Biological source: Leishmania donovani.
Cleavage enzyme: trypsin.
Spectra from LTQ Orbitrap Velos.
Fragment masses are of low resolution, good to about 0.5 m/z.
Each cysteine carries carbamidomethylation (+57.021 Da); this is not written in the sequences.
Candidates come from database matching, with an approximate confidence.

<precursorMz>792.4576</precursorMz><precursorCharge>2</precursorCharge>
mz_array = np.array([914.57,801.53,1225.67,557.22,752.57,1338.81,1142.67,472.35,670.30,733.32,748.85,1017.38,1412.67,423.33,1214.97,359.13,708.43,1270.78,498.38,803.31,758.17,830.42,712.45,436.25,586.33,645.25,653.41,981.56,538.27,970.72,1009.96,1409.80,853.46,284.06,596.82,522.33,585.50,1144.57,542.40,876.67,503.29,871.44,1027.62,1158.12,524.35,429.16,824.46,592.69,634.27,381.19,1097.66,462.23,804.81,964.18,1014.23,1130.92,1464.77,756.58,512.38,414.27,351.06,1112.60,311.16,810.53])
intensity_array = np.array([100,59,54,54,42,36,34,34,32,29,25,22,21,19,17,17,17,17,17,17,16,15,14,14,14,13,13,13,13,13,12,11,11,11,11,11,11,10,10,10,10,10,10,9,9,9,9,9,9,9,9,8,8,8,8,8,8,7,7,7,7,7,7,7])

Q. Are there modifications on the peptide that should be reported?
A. No reportable modification.

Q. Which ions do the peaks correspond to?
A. y(3)+ (359.13) | y(4)+ (472.35) | y(5)+ (585.50) | y(7)+ (801.53) | y(8)+ (914.57) | y(9)+ (1027.62) | y(10)+ (1142.67) | y(11)+ (1270.78) | b(5)+ (557.22) | b(6)+ (670.30) | b(10)+ (1112.60) | b(11)+ (1225.67) | b(12)+ (1338.81) | b(13)+ (1409.80) | b(6)-NH3+ (653.41) | b(8)-NH3+ (853.46) | b(9)-H2O+ (981.56) | a(4)+ (414.27)

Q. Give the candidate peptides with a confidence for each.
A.
1. AELQDILSEIIIAR [secure, 99%]

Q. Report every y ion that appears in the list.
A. y3, y4, y5, y7, y8, y9, y10 and y11.